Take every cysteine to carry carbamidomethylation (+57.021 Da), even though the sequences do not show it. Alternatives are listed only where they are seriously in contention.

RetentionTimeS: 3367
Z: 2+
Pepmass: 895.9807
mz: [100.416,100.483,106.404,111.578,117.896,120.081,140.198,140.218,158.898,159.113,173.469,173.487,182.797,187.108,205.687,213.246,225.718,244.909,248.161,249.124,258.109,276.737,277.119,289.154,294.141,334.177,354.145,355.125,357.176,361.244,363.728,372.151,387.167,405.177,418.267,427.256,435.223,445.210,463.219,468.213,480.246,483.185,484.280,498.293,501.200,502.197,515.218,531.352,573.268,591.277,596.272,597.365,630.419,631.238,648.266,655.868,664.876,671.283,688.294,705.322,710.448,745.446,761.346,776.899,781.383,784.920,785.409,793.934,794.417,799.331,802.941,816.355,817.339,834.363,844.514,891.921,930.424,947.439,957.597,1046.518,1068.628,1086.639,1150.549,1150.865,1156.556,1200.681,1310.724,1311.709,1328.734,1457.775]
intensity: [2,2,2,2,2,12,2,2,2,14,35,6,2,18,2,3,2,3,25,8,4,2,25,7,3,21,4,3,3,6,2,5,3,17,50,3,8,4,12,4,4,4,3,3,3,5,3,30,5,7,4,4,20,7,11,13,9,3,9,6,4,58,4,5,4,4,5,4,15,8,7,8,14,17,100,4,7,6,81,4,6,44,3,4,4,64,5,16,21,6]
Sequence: SVFEQNEIVDVIGITK, 99%
Modifications: none; Formula: C80H131N19O27; Calculated mass: 1789.9462 Da; Mass error: +0.4 ppm; Share of listed intensity explained: 81%; Backbone bonds with an ion: 13 of 15; Precursor neutral mass: 1789.947 Da
Annotated peaks: 120.081: immonium F; 159.113: a2; 187.108: b2; 248.161: y2; 249.124: int(FE-28); 258.109: int(EQ); 277.119: int(FE); 334.177: b3; 357.176: int(NEI); 361.244: y3; 372.151: int(EQN); 387.167: int(FEQ-18); 405.177: int(FEQ); 418.267: y4; 427.256: int(IVDV); 435.223: a4; 445.210: b4-18; 463.219: b4; 531.352: y5; 573.268: b5-18; 591.277: b5; 630.419: y6; 655.868: y12-18(2+); 664.876: y12(2+); 688.294: b6-17; 705.322: b6; 745.446: y7; 793.934: y14-18(2+); 794.417: y14-17(2+); 802.941: y14(2+); 816.355: b7-18; 817.339: b7-17; 834.363: b7; 844.514: y8; 930.424: b8-17; 947.439: b8; 957.597: y9; 1046.518: b9; 1068.628: y10-18; 1086.639: y10; 1200.681: y11; 1310.724: y12-18; 1311.709: y12-17; 1328.734: y12; 1457.775: y13

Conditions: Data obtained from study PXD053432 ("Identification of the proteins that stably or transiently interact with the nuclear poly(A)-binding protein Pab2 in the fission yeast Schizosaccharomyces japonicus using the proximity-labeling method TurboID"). Material from Schizosaccharomyces japonicus was analysed. Recorded for this sample: material: vegetative cells; genotype: Pab2-TurboID fusion; treatment: bait: Pab2-TurboID proximity labeling; extract: streptavidin enrichment of biotinylated proteins. The proteins underwent trypsin digestion. Instrument: Orbitrap Fusion, HCD.